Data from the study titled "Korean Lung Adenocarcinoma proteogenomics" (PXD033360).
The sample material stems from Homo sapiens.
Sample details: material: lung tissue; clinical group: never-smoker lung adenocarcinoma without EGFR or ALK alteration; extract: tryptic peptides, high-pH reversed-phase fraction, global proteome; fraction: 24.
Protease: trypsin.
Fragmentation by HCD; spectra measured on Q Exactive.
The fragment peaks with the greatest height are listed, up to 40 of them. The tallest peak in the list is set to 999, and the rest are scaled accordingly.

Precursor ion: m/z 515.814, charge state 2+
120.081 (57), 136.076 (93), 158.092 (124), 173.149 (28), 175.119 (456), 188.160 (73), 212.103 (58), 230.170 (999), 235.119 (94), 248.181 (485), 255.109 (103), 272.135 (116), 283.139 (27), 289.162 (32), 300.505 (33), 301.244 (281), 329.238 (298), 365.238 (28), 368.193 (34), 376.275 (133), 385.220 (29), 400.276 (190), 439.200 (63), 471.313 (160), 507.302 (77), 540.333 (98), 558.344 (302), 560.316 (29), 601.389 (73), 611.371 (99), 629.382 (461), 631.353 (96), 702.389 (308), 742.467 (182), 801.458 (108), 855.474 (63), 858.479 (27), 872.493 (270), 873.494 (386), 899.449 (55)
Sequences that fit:
- [TMT6plex]-VAASALNR | 99%
Mods: a TMT 6/10/11-plex tag on the N-terminus
Elemental formula: C41[13C]4H80N13[15N]O13
Calculated mass: 1029.6134 Da
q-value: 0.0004
Organism: Homo sapiens
Order not fixed by the main ion series: none
Interpreted peaks:
120.081 57 none
136.076 93 none
158.092 124 y1-17
173.149 28 none
175.119 456 y1
188.160 73 none
212.103 58 none
230.170 999 whole tag
235.119 94 none
248.181 485 none
255.109 103 none
272.135 116 y2-17
283.139 27 none
289.162 32 y2
300.505 33 none
301.244 281 a1
329.238 298 b1
365.238 28 none
368.193 34 none
376.275 133 none
385.220 29 y3-17
400.276 190 b2
439.200 63 none
471.313 160 b3
507.302 77 prec-17(2+)
540.333 98 b4-18
558.344 302 b4
560.316 29 y5
601.389 73 a5
611.371 99 b5-18
629.382 461 b5
631.353 96 y6
702.389 308 y7
742.467 182 b6
801.458 108 none
855.474 63 none
858.479 27 none
872.493 270 none
873.494 386 none
899.449 55 none